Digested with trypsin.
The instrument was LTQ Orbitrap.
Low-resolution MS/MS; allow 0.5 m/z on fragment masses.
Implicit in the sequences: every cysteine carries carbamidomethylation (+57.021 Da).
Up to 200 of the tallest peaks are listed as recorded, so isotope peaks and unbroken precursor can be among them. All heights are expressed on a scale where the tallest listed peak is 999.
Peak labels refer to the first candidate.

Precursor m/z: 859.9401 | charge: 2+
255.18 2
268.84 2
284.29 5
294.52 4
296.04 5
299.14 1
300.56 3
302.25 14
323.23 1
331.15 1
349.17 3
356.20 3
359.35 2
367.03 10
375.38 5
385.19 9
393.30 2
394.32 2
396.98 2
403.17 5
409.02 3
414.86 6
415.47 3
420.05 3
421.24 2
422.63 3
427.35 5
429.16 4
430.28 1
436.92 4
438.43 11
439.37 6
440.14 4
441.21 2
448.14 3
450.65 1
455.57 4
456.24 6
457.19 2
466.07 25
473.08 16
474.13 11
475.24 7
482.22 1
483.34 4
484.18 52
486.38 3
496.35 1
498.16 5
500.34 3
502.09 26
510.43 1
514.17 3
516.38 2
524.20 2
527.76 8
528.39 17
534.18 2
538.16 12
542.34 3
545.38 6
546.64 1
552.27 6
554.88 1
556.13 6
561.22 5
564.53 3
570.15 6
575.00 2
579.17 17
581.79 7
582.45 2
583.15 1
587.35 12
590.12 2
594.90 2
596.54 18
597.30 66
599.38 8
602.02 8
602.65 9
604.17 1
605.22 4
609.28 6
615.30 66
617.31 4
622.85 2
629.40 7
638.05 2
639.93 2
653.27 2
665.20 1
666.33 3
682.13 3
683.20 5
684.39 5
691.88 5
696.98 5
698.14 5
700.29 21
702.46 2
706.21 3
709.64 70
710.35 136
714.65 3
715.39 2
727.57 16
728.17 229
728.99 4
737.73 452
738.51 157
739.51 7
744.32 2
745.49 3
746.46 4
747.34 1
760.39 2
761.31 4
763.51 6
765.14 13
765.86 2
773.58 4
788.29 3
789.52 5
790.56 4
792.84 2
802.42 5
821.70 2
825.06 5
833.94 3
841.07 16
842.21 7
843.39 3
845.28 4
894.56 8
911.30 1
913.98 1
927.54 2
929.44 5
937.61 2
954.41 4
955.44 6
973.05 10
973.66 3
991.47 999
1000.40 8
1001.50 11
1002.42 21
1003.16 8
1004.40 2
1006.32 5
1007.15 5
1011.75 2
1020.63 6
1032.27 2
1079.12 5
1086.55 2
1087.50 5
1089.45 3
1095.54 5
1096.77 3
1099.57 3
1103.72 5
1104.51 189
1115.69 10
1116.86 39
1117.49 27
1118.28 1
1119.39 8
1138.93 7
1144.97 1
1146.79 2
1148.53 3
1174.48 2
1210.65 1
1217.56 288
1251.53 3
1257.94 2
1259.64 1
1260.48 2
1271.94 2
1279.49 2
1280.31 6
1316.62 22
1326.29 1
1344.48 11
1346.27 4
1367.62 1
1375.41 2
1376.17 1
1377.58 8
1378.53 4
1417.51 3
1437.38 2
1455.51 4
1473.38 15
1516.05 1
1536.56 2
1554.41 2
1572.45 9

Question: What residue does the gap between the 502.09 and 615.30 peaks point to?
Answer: The match is leucine or isoleucine (L/I): gap 113.21, residue mass 113.08.

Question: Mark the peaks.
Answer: 484.18 b5-H2O | 502.09 b5 | 597.30 b6-H2O | 615.30 b6 | 700.29 a7 | 709.64 y13^2 | 710.35 b7-H2O | 728.17 b7 | 728.99 b7 M+1 | 991.47 y9 | 1104.51 y10 | 1117.49 b10 | 1217.56 y11

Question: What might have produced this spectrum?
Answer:
- EGDTVLLPEYGGLEVK, very high, 99%

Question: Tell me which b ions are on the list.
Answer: b5, b6, b7 and b10.

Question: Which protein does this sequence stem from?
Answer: Protein groES (P0524G08.116, A3BMP5), residues 62 to 77.

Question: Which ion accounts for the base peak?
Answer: mz=991.47; ion=y9; description=the last 9 residues (PEYGGLEVK), charge 1+